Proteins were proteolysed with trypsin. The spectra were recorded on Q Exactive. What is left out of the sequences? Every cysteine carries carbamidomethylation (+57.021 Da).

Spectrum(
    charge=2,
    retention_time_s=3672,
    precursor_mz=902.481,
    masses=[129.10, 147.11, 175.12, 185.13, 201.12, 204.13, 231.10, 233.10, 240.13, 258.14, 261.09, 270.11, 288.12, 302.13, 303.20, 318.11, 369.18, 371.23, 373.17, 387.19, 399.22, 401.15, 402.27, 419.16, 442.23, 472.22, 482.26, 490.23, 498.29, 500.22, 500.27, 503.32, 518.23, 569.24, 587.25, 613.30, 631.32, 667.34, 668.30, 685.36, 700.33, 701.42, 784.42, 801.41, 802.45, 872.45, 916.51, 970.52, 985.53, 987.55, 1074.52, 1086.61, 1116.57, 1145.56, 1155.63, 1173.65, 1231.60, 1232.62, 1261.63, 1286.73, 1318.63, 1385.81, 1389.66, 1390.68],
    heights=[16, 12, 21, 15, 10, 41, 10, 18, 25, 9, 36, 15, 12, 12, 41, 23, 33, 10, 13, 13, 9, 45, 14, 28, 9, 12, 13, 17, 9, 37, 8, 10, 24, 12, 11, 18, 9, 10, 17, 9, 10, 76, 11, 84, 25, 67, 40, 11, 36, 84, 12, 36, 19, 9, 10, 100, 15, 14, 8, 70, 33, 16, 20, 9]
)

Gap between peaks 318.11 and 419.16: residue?
The residue matching the gap of 101.05 is threonine (T), residue mass 101.05.

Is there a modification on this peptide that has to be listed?
None to report.

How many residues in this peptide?
18 residues long.

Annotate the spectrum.
129.10 y1-H2O | 147.11 y1 | 201.12 internal TV | 204.13 y2 | 233.10 a2 | 240.13 internal GTV-H2O | 258.14 internal GTV | 261.09 b2 | 270.11 internal EGT-H2O | 288.12 internal EGT | 303.20 y3 | 318.11 b3 | 371.23 internal GTVL | 387.19 internal EGTV | 399.22 internal PTTV | 401.15 b4-H2O | 402.27 y4 | 419.16 b4 | 490.23 a5 | 498.29 internal PTTVV | 500.22 b5-H2O | 503.32 y5 | 518.23 b5 | 613.30 b6-H2O | 631.32 b6 | 700.33 b7-H2O | 701.42 y7 | 916.51 y9 | 970.52 y10-NH3 | 987.55 y10 | 1086.61 y11 | 1155.63 y12-H2O | 1173.65 y12 | 1286.73 y13 | 1385.81 y14

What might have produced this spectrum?
* MEGTVLSVANTPTTVVGK	0.99

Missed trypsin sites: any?
There are none.

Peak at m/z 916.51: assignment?
m/z 916.51 is due to y9, that is, the last 9 residues (NTPTTVVGK), charge 1+.